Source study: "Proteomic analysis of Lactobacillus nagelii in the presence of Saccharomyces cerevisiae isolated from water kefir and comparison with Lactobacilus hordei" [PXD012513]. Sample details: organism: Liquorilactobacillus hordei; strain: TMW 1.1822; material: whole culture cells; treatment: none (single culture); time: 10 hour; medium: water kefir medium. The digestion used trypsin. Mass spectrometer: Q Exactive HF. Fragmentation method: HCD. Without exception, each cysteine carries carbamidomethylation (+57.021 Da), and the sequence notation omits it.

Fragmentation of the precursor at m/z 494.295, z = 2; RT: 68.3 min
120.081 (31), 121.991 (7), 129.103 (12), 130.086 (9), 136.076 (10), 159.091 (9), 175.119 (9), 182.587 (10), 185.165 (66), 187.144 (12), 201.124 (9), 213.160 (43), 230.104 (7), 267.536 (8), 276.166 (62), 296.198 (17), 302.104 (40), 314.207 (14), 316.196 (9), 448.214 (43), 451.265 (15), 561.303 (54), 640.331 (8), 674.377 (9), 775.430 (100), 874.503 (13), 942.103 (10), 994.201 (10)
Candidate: IVTILGDTR, very strong
Modified residues: none; Calculated monoisotopic mass: 986.5760 Da; Bonds covered: 7 of 8; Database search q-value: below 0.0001; Source protein: Ribonuclease Z (rnz, A0A3S6QPZ8); Observed mass: 986.575 Da
Peak annotations: 175.119 -> y1 | 185.165 -> a2 | 201.124 -> VT internal | 213.160 -> b2 | 276.166 -> y2 | 296.198 -> b3-H2O | 314.207 -> b3 | 448.214 -> y4 | 561.303 -> y5 | 674.377 -> y6 | 775.430 -> y7 | 874.503 -> y8